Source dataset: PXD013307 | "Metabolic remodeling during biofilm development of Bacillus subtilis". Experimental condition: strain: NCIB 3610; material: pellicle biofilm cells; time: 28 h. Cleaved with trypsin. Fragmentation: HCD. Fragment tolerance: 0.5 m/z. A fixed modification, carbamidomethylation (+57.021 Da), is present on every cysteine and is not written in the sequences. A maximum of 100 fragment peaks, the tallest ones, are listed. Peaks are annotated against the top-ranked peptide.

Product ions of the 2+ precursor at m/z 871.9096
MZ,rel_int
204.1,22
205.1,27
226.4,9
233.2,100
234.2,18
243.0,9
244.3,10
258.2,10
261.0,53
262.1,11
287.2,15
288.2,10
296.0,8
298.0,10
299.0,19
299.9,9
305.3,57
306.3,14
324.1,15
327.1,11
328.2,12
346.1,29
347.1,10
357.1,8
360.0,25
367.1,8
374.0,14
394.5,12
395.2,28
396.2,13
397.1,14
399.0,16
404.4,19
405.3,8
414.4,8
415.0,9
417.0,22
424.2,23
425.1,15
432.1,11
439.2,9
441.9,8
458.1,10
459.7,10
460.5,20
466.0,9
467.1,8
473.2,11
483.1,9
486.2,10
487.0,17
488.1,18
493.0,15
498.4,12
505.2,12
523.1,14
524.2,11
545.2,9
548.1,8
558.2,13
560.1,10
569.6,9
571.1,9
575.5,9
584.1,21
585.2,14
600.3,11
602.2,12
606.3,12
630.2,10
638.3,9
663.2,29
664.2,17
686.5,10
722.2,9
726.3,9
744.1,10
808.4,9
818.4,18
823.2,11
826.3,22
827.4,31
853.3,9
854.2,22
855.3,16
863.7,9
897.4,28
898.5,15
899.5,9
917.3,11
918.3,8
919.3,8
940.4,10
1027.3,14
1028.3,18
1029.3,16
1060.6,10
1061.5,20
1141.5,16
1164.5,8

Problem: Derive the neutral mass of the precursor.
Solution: (m/z − 1.00728) × 2 = 1741.805 Da.

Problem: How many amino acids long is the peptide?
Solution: A total of 15 residues.

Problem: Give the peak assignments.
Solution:
| m/z | ion |
|---|---|
| 204.1 | y2+ +GK |
| 305.3 | y3+ +T |
| 606.3 | y6+ +TTV |
| 663.2 | y7+ +G |
| 826.3 | y8+ +Y |
| 897.4 | y9+ +A |
| 1060.6 | y10+ +Y |
| 360.0 | b3+ +VPY |
| 523.1 | b4+ +Y |
| 917.3 | b7+ +CYA |
| 818.4 | a6+ |
| 505.2 | y5+ or b4-H2O+ |
| 898.5 | y9+ 13C |

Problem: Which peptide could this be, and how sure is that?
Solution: VPYYCYAYGTTVTGK
Assignment confidence: 99%

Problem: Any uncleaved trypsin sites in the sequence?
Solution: Missed cleavages: none.